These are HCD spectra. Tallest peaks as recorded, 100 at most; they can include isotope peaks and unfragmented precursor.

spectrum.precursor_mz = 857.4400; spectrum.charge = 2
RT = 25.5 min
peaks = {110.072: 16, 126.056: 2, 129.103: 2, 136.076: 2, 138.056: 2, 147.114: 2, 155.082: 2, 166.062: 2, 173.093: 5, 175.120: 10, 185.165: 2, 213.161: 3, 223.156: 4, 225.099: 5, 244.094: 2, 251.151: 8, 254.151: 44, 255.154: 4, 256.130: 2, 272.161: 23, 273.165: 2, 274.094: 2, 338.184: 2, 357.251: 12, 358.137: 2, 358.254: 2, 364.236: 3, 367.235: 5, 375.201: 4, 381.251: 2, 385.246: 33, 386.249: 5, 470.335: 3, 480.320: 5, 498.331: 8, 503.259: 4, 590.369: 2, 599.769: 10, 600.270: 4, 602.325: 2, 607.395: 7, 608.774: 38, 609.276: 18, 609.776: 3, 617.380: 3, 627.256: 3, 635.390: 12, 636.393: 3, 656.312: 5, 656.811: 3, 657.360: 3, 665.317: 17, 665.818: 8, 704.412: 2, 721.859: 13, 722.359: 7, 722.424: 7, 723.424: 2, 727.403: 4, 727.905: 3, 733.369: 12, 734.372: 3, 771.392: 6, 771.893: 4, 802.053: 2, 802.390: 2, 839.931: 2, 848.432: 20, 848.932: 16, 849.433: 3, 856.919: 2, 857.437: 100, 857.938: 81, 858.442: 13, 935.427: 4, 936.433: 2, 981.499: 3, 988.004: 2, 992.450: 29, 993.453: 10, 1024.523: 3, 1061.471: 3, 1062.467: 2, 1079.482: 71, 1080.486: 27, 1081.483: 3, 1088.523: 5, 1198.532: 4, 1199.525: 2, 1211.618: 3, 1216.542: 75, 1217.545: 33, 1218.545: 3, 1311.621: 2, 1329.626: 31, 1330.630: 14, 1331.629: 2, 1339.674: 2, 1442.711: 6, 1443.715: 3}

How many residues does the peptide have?
16 residues long.

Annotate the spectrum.
H immonium 110.072, b2-18 155.082, b2 173.093, y1 175.120, int(VI-28) 185.165, int(VI) 213.161, int(LH-28) 223.156, int(HS) 225.099, int(LH) 251.151, b3-18 254.151, b3-18 isotope 255.154, b3 272.161, b3 isotope 273.165, int(LHS) 338.184, a4 357.251, a4 isotope 358.254, int(ILH) 364.236, b4-18 367.235, y3 375.201, b4 385.246, b4 isotope 386.249, a5 470.335, b5-18 480.320, b5 498.331, y4 503.259, y11-18^2 599.769, y11-18^2 isotope 600.270, y5 602.325, a6 607.395, y11^2 608.774, y11^2 isotope 609.276, y11^2 2nd isotope 609.776, b6-18 617.380, b6 635.390, b6 isotope 636.393, y12-18^2 656.312, y12-18^2 isotope 656.811, y12^2 665.317, y12^2 isotope 665.818, b7-18 704.412, y13^2 721.859, y13^2 isotope 722.359, b7 722.424, b7 isotope 723.424, y6 733.369, y6 isotope 734.372, y14^2 771.392, y14^2 isotope 771.893, parent-18^2 848.432, parent-18^2 isotope 848.932, parent-18^2 2nd isotope 849.433, parent^2 857.437, parent^2 isotope 857.938, parent^2 2nd isotope 858.442, y8 935.427, y8 isotope 936.433, b10 981.499, y9 992.450, y9 isotope 993.453, y10-18 1061.471, y10-18 isotope 1062.467, y10 1079.482, y10 isotope 1080.486, y10 2nd isotope 1081.483, y11-18 1198.532, b12 1211.618, y11 1216.542, y11 isotope 1217.545, y11 2nd isotope 1218.545, y12-18 1311.621, y12 1329.626, y12 isotope 1330.630, y12 2nd isotope 1331.629, b13 1339.674, y13 1442.711, y13 isotope 1443.715

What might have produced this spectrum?
ATVILHSGSDMVQAER
Posterior probability: 0.99